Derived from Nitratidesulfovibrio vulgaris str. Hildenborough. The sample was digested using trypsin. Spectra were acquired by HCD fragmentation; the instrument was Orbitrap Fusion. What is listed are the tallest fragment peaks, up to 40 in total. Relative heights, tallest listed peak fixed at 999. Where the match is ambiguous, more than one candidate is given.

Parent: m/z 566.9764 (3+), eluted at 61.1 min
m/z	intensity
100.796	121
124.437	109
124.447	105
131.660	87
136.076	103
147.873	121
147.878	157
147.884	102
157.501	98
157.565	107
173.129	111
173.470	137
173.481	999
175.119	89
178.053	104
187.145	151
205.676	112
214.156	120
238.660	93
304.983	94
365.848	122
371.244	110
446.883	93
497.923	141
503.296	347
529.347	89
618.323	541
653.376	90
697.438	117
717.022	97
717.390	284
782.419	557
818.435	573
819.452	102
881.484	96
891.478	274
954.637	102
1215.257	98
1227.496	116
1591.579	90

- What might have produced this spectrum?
  TLRPGQEVTVDAISGR, very strong

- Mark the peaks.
  y8 = 818.44; b7 = 782.42; y6 = 618.32; y5 = 503.30; y7 = 717.39; a2 = 187.15; b3 = 371.24; b8 = 881.48; b6 = 653.38; y1 = 175.12

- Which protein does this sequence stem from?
  Phosphoenolpyruvate synthase (DVU_0152, Q72FR1), residues 540 to 555.

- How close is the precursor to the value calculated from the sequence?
  That is an error of +0.8 ppm, since the calculated m/z is 566.9760.

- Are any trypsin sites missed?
  No missed sites.